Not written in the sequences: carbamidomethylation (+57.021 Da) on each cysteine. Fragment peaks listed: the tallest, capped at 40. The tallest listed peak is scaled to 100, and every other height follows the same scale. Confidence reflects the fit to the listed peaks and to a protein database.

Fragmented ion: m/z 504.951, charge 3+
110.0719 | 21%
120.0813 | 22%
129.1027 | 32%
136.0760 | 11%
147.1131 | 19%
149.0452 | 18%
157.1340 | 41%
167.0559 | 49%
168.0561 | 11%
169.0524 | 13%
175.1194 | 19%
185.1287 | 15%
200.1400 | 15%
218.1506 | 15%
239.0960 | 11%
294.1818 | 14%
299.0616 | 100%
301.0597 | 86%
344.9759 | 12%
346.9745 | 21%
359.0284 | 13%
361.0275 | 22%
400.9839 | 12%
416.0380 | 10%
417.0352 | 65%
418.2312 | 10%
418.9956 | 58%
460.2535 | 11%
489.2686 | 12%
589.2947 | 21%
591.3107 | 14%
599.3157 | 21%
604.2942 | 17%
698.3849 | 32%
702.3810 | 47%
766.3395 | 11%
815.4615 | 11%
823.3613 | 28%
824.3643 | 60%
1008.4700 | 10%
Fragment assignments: y1-H2O = 129.1027 | y1 = 147.1131 | b2 = 200.1400 | y4 = 460.2535 | y5 = 589.2947 | b6 = 599.3157 | b7 = 698.3849 | y6 = 702.3810 | y7 = 815.4615
Possible identities: {"AKAEAQVIIEQANK": 0.99}
Modified residues: none
Chemical formula: C65H113N19O22
Explained intensity: 20%
Bond coverage: 7 of 13
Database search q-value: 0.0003
Source protein: ATP synthase subunit b (atpF, A0A144TNG0)
Precursor neutral mass: 1511.831 Da
Residues the ladder does not order: A1-K2, A3-Q6, Q11-N13

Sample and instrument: The specimen is from Enterobacter cloacae. Sample conditions: strain: ATCC 23355; material: cell lysate; extract: streptavidin enrichment of click-labelled proteins. Proteins were proteolysed with trypsin. Mass spectrometer: Q Exactive Plus. Fragments with a clear isotope pattern were recalculated as singly charged ions.